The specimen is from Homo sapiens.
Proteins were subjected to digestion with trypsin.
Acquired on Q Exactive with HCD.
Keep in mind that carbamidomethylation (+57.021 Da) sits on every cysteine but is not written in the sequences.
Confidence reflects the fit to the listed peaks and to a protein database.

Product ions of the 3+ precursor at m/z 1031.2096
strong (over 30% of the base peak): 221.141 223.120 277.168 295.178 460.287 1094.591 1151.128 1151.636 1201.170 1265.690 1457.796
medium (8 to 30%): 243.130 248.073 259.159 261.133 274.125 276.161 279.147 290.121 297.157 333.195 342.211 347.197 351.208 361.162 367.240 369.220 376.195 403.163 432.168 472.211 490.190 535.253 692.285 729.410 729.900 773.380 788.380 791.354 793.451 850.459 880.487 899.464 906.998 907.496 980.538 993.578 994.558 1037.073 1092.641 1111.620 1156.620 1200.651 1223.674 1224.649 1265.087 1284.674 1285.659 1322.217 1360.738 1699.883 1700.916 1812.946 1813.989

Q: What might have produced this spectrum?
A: MASCLEVLDLFLNQPHMVLSSFVLAEK - secure

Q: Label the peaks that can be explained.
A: 276.161: y2 +EK | 347.197: y3 +A | 460.287: y4 +L | 793.451: y7 +SFV | 880.487: y8 +S | 993.578: y9 +L | 1092.641: y10 +V | 1223.674: y11 +M | 1360.738: y12 +H | 1457.796: y13 +P | 729.410: y13 2+ | 1699.883: y15 +NQ | 850.459: y15 2+ | 1812.946: y16 +L | 906.998: y16 2+ | 980.538: y17 2+ +F | 1037.073: y18 2+ +L | 1094.591: y19 2+ +D | 1151.128: y20 2+ +L | 1200.651: y21 2+ +V | 290.121: b3 +MAS | 692.285: b6 +CLE | 791.354: b7 +V | 907.496: y16 2+ 13C | 1151.636: y20 2+ 13C